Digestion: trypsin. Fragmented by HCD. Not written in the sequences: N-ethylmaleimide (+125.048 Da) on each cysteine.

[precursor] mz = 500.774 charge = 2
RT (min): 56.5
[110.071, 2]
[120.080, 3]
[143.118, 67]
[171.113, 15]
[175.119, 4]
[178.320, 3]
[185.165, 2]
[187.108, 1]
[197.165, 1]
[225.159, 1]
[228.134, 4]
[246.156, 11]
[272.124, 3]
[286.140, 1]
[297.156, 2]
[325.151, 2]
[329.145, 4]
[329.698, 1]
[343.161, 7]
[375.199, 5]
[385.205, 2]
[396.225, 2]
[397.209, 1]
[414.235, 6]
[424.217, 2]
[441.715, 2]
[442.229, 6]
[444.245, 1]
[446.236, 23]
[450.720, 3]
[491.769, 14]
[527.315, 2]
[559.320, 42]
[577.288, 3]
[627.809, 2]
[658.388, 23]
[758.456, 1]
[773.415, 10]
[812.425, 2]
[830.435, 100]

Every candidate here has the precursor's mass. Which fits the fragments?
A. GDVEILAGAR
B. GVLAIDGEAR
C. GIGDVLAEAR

Chosen: C (GIGDVLAEAR). Series b and y, matched ions: 3 for A, 3 for B and 13 for C.

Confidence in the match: 99%
Matched peaks: y1 175.119, y2 246.156, y3 375.199, y4 446.236, y5 559.320, y6 658.388, y6^2 329.698, y7 773.415, y8 830.435, b2 171.113, b3 228.134, b4 343.161, b5 442.229, y8-H2O 812.425, b4-H2O 325.151, b5-H2O 424.217, a2 143.118, a5 414.235, precursor-H2O^2 491.769, internal GDV 272.124, internal IGD 286.140, internal IGDV 385.205